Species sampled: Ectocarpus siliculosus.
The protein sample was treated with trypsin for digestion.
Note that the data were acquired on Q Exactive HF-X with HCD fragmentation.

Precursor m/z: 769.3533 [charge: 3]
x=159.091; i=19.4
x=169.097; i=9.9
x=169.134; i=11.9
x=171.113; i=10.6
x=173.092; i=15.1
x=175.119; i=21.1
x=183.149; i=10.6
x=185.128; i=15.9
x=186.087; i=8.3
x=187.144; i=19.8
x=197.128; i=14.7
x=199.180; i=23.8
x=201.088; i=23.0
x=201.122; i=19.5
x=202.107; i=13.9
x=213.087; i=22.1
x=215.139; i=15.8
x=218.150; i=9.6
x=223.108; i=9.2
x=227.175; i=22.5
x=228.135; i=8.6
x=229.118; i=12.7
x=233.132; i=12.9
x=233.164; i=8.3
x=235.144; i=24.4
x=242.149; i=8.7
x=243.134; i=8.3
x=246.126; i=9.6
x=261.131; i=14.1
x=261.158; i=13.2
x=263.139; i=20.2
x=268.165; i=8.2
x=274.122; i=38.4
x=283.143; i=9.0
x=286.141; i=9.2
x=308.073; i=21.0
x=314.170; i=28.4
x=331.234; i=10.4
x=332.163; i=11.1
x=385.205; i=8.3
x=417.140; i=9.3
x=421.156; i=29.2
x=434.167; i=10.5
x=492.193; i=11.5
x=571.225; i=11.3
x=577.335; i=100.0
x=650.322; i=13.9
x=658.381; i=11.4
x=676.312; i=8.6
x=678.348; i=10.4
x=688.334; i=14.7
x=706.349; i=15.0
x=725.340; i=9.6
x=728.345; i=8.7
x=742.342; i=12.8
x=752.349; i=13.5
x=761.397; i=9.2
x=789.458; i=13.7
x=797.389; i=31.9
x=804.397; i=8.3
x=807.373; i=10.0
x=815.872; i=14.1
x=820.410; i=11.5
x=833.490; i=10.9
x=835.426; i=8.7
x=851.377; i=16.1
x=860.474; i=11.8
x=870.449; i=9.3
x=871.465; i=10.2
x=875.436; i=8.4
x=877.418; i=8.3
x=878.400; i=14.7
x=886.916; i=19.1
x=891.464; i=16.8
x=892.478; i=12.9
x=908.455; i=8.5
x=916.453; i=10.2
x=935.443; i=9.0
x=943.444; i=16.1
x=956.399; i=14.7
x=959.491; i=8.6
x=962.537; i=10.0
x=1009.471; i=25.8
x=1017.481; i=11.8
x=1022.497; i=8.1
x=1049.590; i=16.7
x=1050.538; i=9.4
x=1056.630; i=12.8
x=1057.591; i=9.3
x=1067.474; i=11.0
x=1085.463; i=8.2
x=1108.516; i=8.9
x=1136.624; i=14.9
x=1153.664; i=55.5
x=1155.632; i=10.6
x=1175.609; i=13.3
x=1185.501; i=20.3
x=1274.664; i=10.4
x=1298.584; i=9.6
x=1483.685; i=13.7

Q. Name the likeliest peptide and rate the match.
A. IC[Carbamidomethyl]M[Oxidation]LAAFGQITQHFTHWND
Confidence in the match: high

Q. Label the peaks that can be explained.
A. {"274.122": "b2", "421.156": "b3", "1185.501": "y9", "159.091": "immonium W", "886.916": "y15++", "943.444": "y16++", "851.377": "y14++", "878.400": "y15-NH3++", "956.399": "y7", "815.872": "y13++", "1483.685": "y12", "742.342": "y12++", "492.193": "int(C[Carbamidomethyl]M[Oxidation]LA)", "571.225": "y4", "332.163": "int(M[Oxidation]LA)", "434.167": "y3", "807.373": "y13-NH3++", "246.126": "a2", "1298.584": "y10", "417.140": "y3-NH3", "676.312": "b6"}

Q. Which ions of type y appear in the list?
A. y3, y4, y7, y9, y10, y12, y13, y14, y15 and y16.

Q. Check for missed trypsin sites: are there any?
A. No, none.

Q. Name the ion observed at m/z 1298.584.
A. Ion: y10. m/z: 1298.584. Corresponds to the last 10 residues (ITQHFTHWND), charge 1+.